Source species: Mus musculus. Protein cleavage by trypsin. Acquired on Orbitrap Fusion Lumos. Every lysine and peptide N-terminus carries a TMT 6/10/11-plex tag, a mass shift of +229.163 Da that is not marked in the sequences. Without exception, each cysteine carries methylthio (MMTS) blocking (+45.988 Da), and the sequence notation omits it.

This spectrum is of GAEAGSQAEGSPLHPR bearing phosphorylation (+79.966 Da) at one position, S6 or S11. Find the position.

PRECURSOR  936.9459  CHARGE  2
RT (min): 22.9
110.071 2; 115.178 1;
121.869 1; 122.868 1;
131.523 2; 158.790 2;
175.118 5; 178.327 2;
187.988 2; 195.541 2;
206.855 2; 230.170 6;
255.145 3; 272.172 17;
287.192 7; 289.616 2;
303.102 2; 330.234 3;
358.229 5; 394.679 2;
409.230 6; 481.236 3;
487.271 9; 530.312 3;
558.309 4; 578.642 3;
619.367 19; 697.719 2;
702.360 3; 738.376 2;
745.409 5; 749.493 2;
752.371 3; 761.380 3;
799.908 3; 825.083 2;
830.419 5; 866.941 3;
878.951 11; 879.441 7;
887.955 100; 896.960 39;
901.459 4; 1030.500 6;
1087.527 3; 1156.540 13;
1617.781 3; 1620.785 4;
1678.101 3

Ion(s) b7 at 830.419, b8 at 901.459 and b9 at 1030.500: match for S11, no match for S6. So it is S11: GAEAGSQAEGS[Phospho]PLHPR.

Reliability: very strong, 99%
Labelled peaks:
110.071	immonium H
175.118	y1
230.170	tag ion
255.145	y2-NH3
272.172	y2
287.192	b1
330.234	a2
358.229	b2
409.230	y3
487.271	b3
530.312	a4
558.309	b4
619.367	y5
702.360	b6
745.409	y7-H3PO4
752.371	b14-H3PO4(2+)
830.419	b7
887.955	prec-H3PO4(2+)
901.459	b8
1030.500	b9
1087.527	b10
1156.540	b11-H3PO4